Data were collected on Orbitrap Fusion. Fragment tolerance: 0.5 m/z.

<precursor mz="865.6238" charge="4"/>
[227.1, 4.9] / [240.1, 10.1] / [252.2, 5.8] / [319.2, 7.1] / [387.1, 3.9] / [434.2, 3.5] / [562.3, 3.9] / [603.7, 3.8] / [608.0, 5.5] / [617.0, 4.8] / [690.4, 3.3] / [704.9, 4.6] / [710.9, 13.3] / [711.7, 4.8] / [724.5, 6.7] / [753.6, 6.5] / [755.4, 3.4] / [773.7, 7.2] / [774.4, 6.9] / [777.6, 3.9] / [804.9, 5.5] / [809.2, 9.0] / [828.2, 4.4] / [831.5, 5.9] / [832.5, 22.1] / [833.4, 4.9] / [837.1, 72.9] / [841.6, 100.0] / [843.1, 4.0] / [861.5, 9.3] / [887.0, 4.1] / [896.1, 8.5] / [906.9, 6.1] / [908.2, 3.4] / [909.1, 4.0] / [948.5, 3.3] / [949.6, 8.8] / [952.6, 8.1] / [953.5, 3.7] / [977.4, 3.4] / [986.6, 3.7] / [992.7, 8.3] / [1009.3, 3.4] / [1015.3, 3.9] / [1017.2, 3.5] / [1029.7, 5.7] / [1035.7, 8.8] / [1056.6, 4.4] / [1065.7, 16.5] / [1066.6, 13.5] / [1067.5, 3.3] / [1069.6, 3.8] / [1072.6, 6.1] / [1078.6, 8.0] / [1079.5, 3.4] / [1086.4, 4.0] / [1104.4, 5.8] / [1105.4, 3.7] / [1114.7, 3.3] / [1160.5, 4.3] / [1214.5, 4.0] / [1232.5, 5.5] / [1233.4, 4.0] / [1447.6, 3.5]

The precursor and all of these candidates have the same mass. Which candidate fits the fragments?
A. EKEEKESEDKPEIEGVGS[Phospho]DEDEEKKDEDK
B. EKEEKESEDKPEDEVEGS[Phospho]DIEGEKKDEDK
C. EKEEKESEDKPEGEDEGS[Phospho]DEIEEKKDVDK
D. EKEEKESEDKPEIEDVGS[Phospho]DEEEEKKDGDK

(D)
Compare the matched b and y ions: 12 for A, 12 for B, 16 for C and 20 for D.

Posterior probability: 0.99
Peak assignments: 319.2 [y3], 434.2 [y4], 562.3 [y5], 690.4 [y6], 948.5 [y8], 1114.7 [y19^2], 1104.4 [b9], 1232.5 [b10], 986.6 [b17^2], 1447.6 [y13-98], 724.5 [y13-98^2], 831.5 [y15-98^2], 896.1 [y16-98^2], 952.6 [y17-98^2], 1017.2 [y18-98^2], 1035.7 [y27-98^3], 240.1 [b2-18], 755.4 [b6-18], 1086.4 [b9-18], 1214.5 [b10-18], 1078.6 [b19-98^2], 710.9 [y19-98^3 or y18^3], 832.5 [a7 or b21-17^3], 992.7 [y17-18^2 or y26-98^3], 1065.7 [y19-98^2 or y18^2], 841.6 [precursor-98^4], 861.5 [precursor-18^4], 1105.4 [b9 M+1], 1233.4 [b10 M+1]